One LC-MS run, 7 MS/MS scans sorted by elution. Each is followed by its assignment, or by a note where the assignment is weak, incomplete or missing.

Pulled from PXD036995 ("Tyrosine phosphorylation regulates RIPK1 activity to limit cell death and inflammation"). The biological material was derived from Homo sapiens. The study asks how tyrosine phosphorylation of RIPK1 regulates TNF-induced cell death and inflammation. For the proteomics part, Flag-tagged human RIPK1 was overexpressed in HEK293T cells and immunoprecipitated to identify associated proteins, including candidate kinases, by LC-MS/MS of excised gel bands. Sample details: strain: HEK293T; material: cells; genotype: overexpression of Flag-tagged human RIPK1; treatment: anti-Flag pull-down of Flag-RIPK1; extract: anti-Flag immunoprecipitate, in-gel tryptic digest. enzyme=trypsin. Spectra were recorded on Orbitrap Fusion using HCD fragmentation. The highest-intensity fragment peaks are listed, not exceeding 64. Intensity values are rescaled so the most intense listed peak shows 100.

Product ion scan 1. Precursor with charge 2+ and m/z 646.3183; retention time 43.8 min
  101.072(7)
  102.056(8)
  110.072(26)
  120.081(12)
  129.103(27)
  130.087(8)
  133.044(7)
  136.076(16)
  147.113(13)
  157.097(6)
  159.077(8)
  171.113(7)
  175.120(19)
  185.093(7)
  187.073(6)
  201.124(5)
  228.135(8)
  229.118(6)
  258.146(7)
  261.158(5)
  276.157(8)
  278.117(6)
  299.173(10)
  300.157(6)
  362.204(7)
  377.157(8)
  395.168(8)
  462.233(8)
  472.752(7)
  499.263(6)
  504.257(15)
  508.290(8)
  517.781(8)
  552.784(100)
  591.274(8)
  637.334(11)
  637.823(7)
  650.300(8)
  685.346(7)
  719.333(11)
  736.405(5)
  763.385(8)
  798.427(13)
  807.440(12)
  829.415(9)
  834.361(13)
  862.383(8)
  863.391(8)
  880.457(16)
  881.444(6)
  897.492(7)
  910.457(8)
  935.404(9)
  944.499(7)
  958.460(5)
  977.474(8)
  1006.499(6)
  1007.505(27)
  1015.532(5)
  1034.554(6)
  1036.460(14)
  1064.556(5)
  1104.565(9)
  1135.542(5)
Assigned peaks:
147.11 y1
276.16 y2
650.30 y6
763.39 y7
910.46 y8
1007.51 y9
504.26 y9(2+)
1104.57 y10
552.78 y10(2+)
187.07 b2
129.10 y1-18
130.09 y1-17
258.15 y2-18
159.08 a2
102.06 imm. E
120.08 imm. F
Interpretation: GEPPFLASSEEK picked at isotope +1 (prob. 0.99)
Bonds covered: 7 of 11
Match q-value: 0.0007
Species: Homo sapiens

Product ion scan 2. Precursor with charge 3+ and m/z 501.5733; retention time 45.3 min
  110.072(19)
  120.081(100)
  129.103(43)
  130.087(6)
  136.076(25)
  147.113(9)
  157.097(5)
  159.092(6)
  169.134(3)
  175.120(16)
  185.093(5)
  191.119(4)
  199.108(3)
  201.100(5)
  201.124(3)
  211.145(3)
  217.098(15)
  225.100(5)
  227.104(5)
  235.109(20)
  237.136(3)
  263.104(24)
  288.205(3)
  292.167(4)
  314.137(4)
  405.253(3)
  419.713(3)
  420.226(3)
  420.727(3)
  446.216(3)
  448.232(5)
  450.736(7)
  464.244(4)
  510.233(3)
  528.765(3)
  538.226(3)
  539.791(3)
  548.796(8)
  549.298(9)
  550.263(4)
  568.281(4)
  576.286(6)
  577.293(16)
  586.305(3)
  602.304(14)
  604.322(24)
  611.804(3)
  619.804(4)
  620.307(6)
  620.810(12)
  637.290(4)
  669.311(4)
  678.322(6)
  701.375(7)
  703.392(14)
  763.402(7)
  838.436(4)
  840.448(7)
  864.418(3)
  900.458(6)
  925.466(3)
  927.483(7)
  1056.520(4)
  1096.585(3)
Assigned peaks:
175.12 y1
448.23 y3
604.32 y5
703.39 y6
840.45 y7
420.73 y7(2+)
927.48 y8
464.24 y8(2+)
1056.52 y9
528.77 y9(2+)
577.29 y10(2+)
620.81 y11(2+)
678.32 y12(2+)
263.10 b2
568.28 y10-18(2+)
611.80 y11-18(2+)
669.31 y12-18(2+)
235.11 a2
129.10 int(VG-28)
157.10 int(VG)
185.09 int(SP)
199.11 int(PE-28)
225.10 int(SH)
227.10 int(PE)
237.14 int(HV)
314.14 int(SPE)
550.26 int(PESHV)
110.07 imm. H
120.08 imm. F
159.09 imm. W
Interpretation: FDSPESHVGVAW[Oxidation]R (prob. 0.75)

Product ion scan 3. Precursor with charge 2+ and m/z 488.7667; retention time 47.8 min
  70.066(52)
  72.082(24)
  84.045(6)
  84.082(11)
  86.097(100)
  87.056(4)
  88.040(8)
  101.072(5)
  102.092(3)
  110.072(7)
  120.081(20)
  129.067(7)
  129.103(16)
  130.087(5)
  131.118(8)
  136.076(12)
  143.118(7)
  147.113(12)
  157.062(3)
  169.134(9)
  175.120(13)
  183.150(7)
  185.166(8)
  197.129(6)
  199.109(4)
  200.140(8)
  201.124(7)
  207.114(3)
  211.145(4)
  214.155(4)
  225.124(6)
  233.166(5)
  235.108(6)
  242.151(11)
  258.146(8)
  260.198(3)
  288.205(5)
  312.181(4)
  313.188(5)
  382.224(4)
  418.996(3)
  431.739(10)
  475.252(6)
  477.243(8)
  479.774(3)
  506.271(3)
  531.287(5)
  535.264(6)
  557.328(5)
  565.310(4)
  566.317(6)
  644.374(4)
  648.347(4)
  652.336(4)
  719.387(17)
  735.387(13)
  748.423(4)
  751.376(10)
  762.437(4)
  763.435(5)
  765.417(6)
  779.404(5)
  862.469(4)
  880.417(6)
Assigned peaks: no ion series assigned
Interpretation: none found

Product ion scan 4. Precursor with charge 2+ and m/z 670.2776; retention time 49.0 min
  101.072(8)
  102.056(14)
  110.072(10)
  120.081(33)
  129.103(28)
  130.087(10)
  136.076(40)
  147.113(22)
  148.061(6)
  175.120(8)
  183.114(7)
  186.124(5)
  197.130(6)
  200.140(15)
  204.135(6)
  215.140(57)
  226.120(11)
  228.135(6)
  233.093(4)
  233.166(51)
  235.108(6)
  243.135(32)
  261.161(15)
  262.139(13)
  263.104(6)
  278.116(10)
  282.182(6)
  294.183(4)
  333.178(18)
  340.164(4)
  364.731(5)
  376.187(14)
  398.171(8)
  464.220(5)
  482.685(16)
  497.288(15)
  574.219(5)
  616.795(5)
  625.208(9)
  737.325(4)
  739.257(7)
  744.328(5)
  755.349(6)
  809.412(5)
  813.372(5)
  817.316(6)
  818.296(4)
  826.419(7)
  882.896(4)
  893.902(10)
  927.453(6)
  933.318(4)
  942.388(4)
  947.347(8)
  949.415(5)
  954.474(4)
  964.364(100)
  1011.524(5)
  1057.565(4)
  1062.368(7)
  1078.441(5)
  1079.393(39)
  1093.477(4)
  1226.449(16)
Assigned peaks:
148.06 y1
625.21 y5
739.26 y6
964.36 y8
1079.39 y9
1226.45 y10
261.16 b2
376.19 b3
949.42 b8
1078.44 b9
947.35 y8-17
1062.37 y9-17
233.17 a2
340.16 int(PQN)
101.07 imm. Q
102.06 imm. E
120.08 imm. F
Interpretation: IFDPQNPDENE + a sodium ion in place of a proton (+21.982 Da) (site open) (prob. 0.90)
Species: Homo sapiens

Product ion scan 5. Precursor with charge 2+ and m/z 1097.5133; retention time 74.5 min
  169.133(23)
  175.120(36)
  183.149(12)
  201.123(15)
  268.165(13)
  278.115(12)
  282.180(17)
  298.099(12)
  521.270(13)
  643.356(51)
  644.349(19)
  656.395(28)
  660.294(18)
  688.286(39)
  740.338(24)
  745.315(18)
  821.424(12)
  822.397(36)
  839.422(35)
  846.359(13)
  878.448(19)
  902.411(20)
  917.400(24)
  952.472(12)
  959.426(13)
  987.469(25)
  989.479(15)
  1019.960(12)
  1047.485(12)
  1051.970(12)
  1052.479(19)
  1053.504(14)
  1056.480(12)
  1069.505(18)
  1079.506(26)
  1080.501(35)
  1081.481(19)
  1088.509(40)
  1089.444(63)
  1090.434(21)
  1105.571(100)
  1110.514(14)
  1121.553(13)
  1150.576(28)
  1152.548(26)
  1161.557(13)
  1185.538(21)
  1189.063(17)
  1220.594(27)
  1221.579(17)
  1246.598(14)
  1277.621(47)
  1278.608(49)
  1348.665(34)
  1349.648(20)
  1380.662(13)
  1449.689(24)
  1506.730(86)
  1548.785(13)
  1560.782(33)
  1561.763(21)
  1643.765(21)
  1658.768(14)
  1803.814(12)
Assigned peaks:
175.12 y1
1105.57 y9
1220.59 y10
1277.62 y11
1348.67 y12
1449.69 y13
1506.73 y14
1643.77 y15
822.40 y15(2+)
1803.81 y16
902.41 y16(2+)
987.47 y18(2+)
278.12 b3
688.29 b6
745.32 b7
846.36 b8
917.40 b9
1089.44 b11
521.27 y4-17
660.29 a6
1088.51 precursor-18(2+)
201.12 int(LS)
298.10 int(C[Carbamidomethyl]H)
Interpretation: GYGIC[Carbamidomethyl]HGTAGN[Deamidated]GYSFLSLYR (prob. 0.99)
Mass error: +7.8 ppm
Bonds covered: 11 of 19
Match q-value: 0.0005
Species: Homo sapiens

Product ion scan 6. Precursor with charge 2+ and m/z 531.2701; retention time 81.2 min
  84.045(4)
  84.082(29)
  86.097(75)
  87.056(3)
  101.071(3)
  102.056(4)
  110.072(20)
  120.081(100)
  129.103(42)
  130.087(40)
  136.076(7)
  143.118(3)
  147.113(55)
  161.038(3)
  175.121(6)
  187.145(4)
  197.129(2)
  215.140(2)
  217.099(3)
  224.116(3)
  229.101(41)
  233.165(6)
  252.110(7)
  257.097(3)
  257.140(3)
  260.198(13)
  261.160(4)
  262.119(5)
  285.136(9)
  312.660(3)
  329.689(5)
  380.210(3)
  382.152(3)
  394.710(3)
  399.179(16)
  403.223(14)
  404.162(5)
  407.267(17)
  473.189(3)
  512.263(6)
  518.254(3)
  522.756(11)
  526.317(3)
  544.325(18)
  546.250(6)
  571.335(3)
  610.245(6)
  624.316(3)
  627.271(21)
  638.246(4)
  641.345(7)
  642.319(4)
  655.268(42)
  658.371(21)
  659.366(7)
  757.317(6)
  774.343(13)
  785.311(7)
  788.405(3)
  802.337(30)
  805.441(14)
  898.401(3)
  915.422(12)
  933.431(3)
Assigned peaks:
147.11 y1
260.20 y2
407.27 y3
544.33 y4
658.37 y5
329.69 y5(2+)
805.44 y6
403.22 y6(2+)
257.10 b2
404.16 b3
655.27 b5
802.34 b6
915.42 b7
129.10 y1-18
130.09 y1-17
526.32 y4-18
641.35 y5-17
788.41 y6-17
394.71 y6-17(2+)
638.25 b5-17
785.31 b6-17
898.40 b7-17
229.10 a2
627.27 a5
774.34 a6
522.76 precursor-17(2+)
224.12 int(NH-28)
233.17 int(LF-28)
252.11 int(NH)
257.14 int(HF-28)
261.16 int(LF)
262.12 int(FN)
285.14 int(HF)
399.18 int(FNH)
512.26 int(LFNH)
546.25 int(FNHF)
84.08 imm. K-17
86.10 imm. L/I
87.06 imm. N
110.07 imm. H
120.08 imm. F
Interpretation: C[Pyro-carbamidomethyl]LFNHFLK (prob. 0.75)

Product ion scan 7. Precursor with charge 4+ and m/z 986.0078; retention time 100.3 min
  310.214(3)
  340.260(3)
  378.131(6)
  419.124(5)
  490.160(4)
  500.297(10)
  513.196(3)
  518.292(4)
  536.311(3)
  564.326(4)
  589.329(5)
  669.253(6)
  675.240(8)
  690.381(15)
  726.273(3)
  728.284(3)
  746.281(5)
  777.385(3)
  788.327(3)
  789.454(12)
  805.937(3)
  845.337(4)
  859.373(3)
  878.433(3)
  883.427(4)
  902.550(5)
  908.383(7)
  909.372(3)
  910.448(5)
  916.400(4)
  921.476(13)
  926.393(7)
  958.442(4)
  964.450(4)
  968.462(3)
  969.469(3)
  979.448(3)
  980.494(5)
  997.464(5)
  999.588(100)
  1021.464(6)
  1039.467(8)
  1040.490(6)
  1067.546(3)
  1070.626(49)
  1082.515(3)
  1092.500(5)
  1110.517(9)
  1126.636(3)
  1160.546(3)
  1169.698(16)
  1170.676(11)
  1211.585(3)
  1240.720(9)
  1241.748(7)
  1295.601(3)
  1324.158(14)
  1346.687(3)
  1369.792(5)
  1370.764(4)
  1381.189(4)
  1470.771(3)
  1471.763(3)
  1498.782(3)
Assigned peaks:
777.39 y6
997.46 y8
1160.55 y9
968.46 y16(2+)
1324.16 y22(2+)
1082.52 y27(3+)
340.26 b3
1067.55 b9
979.45 y8-18
878.43 y15-17(2+)
Interpretation: ILLLQNDPC[Carbamidomethyl]LLPEVC[Carbamidomethyl]LLYNKGEALYGYC[Carbamidomethyl]NLKDK picked at isotope +1 (prob. 0.30) / ILLLQN[Deamidated]DPC[Carbamidomethyl]LLPEVC[Carbamidomethyl]LLYNKGEALYGYC[Carbamidomethyl]NLKDK (prob. 0.20) / ILLLQNDPC[Carbamidomethyl]LLPEVC[Carbamidomethyl]LLYN[Deamidated]KGEALYGYC[Carbamidomethyl]NLKDK (prob. 0.05)